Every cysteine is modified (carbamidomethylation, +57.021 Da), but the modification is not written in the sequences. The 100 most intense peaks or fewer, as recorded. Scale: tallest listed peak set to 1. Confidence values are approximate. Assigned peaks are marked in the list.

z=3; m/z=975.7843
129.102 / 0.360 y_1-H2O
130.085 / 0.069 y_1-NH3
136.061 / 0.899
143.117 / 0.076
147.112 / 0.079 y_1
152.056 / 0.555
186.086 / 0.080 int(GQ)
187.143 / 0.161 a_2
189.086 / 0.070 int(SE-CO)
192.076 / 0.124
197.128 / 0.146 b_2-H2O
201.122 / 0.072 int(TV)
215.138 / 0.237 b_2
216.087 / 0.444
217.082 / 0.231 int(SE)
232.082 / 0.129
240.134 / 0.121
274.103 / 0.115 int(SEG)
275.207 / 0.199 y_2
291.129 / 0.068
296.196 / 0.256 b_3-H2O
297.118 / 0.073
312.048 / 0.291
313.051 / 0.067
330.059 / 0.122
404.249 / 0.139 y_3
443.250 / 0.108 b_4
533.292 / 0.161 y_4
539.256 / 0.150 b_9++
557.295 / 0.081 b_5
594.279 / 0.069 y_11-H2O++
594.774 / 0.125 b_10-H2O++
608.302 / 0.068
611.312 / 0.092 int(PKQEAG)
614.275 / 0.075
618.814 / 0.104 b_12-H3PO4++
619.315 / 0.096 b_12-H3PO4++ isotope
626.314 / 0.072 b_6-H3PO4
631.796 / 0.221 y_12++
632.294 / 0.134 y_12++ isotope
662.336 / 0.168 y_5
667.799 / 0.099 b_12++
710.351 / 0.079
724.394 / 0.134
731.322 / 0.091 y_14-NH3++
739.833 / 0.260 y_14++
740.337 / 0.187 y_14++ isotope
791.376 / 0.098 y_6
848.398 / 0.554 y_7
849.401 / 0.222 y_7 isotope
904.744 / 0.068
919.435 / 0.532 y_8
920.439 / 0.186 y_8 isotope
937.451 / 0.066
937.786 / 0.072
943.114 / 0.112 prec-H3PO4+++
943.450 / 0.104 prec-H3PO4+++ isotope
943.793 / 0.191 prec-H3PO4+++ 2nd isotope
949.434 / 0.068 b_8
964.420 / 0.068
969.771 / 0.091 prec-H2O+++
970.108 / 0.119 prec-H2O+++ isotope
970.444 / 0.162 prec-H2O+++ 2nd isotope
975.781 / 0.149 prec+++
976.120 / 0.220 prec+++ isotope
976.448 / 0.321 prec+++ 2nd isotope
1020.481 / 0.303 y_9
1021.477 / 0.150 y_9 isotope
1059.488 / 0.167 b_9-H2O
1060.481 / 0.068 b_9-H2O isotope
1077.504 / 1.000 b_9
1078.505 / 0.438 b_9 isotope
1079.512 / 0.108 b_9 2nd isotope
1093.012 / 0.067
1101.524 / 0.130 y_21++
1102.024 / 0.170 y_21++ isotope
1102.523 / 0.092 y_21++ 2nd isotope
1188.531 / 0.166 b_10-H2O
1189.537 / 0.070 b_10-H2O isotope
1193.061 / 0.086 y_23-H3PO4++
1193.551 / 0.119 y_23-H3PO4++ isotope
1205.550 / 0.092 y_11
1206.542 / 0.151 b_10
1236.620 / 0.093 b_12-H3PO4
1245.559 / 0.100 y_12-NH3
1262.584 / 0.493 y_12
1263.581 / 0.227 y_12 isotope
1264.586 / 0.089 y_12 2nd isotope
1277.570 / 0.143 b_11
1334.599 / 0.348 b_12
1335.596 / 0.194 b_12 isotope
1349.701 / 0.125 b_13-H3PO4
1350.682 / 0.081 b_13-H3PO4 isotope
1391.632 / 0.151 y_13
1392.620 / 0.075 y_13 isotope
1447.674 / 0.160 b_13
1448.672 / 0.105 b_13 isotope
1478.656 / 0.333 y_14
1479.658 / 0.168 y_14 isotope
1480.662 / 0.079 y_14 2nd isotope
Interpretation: LTVENS(ph)PKQEAGISEGQGTAGEEEEKK
Conf.: 99%
PTMs: phosphorylation on S6
Formula: C117H194N33O52P
Calculated monoisotopic mass: 2924.3288 Da
Precursor mass error: +0.8 ppm
Explained intensity: 79%
From protein: Density-regulated protein (DENR, O43583)
Protein positions: 68-94
Protein's organism: Homo sapiens
Precursor neutral mass: 2924.331 Da

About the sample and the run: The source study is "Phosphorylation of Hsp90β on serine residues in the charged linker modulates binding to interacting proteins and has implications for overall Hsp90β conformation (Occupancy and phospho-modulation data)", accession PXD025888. The sample is from Homo sapiens. The instrument used was Orbitrap Fusion.